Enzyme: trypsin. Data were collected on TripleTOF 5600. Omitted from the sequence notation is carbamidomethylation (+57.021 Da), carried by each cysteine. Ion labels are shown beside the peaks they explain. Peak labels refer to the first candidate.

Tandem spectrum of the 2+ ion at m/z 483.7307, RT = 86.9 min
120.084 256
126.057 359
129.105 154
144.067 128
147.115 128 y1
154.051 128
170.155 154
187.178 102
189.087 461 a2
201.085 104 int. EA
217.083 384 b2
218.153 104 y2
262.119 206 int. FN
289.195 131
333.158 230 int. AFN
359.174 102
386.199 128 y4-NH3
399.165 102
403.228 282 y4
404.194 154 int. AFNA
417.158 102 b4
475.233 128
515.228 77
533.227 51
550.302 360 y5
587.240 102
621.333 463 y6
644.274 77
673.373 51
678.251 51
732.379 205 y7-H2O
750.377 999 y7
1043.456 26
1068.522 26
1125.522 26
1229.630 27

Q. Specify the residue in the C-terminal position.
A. K, that is, lysine.

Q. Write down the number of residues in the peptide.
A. Residue count: 9.

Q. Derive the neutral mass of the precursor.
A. The m/z less the proton mass (1.00728), all multiplied by 2, is 965.447 Da.

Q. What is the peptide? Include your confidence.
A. SEEAFNAAK [0.99]